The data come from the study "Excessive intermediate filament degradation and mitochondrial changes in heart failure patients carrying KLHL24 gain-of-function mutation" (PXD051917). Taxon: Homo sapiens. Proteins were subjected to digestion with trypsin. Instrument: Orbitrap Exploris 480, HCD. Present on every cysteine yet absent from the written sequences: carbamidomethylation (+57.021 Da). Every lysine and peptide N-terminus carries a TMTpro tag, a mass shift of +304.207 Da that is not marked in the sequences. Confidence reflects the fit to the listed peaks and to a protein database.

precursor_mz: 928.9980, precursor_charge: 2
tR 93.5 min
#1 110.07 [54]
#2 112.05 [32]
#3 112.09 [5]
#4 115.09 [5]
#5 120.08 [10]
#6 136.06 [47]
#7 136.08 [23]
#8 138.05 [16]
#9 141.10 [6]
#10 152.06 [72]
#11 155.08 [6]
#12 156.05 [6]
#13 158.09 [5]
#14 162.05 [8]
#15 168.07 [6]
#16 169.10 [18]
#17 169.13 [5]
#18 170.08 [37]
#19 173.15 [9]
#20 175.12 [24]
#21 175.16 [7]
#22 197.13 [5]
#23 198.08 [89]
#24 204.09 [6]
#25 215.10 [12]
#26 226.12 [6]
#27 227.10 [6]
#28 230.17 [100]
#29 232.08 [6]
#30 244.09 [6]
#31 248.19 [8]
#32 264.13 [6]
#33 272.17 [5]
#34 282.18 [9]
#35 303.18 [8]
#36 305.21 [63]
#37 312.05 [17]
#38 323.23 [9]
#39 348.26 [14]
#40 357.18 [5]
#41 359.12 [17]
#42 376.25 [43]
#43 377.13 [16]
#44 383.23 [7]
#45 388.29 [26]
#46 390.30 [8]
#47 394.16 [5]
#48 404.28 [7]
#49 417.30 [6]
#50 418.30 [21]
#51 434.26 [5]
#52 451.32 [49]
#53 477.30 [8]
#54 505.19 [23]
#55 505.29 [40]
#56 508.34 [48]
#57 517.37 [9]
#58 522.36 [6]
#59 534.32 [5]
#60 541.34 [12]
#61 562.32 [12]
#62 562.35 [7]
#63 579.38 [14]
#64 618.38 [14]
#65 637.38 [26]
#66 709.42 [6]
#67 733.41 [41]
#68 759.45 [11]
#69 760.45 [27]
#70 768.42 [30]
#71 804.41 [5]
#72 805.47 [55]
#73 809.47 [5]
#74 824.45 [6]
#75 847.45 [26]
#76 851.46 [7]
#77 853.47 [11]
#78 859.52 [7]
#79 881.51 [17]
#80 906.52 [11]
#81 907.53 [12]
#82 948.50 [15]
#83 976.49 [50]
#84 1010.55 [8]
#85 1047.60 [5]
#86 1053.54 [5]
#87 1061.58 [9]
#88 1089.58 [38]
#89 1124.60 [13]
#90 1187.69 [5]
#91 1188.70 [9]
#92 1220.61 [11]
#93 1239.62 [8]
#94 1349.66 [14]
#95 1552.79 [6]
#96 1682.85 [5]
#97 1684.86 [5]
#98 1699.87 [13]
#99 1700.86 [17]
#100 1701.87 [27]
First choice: AELDNELMEGK
Estimated probability: 0.99
PTMs: only the fixed ones | Intensity explained: 34% | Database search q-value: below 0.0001 | From protein: Serine/threonine-protein kinase PRP4 homolog (PRP4K, Q13523) | Protein positions: 118-128 | Organism: Homo sapiens
Fragment annotation:
mz,ion
305.21,whole tag
976.49,b6
451.32,y1
508.34,y2
376.25,b1
733.41,b4
505.29,b2
1089.58,b7
768.42,y4
637.38,y3
847.45,b5
881.51,y5
948.50,a6
618.38,b3
1349.66,b9
348.26,a1
1124.60,y7
1220.61,b8
1061.58,a7
1010.55,y6
1239.62,y8
477.30,a2
357.18,int. NEL